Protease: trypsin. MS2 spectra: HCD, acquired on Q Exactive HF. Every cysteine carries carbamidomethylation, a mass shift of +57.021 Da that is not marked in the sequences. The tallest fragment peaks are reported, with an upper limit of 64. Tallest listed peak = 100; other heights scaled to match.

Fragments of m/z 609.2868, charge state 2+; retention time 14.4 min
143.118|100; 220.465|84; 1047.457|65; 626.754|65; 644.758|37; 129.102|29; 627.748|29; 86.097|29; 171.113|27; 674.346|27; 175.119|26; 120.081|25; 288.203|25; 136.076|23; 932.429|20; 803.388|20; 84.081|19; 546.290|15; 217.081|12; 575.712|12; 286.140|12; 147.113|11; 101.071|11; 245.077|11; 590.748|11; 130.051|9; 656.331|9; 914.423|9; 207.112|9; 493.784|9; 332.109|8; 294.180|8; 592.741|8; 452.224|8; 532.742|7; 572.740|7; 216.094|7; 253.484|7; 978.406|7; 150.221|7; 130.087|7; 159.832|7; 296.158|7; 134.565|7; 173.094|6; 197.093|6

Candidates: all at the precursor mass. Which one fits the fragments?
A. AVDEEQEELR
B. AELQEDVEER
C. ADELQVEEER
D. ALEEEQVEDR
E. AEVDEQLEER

A

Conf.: 99%
Peak annotations:
86.10 → imm L/I
101.07 → imm Q
143.12 → a2
171.11 → b2
175.12 → y1
217.08 → DE-CO internal
245.08 → DE internal
286.14 → b3
288.20 → y2
546.29 → y4
656.33 → y5-H2O
674.35 → y5
803.39 → y6
914.42 → y7-H2O
932.43 → y7
1047.46 → y8